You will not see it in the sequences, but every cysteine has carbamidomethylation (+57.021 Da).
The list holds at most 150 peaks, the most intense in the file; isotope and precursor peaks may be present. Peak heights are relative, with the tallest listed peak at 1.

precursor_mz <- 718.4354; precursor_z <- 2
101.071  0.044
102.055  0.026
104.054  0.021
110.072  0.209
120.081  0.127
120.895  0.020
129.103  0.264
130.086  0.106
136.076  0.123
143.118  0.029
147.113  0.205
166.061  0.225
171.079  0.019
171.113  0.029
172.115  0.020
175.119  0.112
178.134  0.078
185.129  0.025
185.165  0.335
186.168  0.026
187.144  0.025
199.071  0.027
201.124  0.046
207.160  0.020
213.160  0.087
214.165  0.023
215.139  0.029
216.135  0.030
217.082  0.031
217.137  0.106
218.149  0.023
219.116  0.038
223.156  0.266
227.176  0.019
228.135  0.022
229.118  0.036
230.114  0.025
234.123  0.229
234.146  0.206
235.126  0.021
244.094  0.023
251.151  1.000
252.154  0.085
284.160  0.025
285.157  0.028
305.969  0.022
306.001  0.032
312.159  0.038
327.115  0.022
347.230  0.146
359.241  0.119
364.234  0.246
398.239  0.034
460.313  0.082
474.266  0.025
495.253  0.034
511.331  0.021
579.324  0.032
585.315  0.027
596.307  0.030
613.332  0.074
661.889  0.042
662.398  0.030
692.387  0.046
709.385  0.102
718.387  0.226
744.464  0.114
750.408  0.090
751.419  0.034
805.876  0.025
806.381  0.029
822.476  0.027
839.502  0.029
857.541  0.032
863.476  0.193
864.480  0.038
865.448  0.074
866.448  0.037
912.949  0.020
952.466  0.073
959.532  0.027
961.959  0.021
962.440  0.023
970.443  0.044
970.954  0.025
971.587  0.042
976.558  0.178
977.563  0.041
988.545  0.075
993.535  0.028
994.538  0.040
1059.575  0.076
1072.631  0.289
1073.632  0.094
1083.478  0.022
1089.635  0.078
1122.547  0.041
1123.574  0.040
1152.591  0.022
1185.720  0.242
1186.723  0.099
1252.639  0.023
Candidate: LHITNLGNIIISK
ID confidence: 99%
Not ruled out: n/a
Modified residues: none
Intensity explained: 56%
Bond coverage: 11 of 12
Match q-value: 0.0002
Protein match: Uncharacterized protein (CD630_27160, Q183F1)
Protein positions: 31-43
Protein's organism: Clostridioides difficile
Fragment annotation:
110.072: Imm-H
129.103: y1-H2O
130.086: y1-NH3
143.118: int LG-CO
147.113: y1
171.113: int LG
187.144: int IT-CO
201.124: int IS
215.139: int IT
216.135: y2-H2O
223.156: a2
227.176: int II
228.135: int NL
234.146: y2
251.151: b2
252.154: b2 isotope
285.157: int NLG
347.230: y3
364.234: b3
398.239: int LGNI
460.313: y4
579.324: b5
661.889: y12++
744.464: y7
857.541: y8
863.476: b8
864.480: b8 isotope
959.532: b9-NH3
971.587: y9
976.558: b9
977.563: b9 isotope
1072.631: y10
1073.632: y10 isotope
1089.635: b10
1185.720: y11
1186.723: y11 isotope

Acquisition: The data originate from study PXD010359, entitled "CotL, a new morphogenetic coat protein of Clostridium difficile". Species of origin: Clostridioides difficile 630. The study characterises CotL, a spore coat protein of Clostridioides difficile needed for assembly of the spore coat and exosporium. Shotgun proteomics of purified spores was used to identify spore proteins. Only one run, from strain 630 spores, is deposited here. The sample: strain: 630; material: spores; extract: total spore proteins, urea 8 M. Peptides were generated by digestion with trypsin. Tandem mass spectra were obtained on Q Exactive HF by means of HCD fragmentation.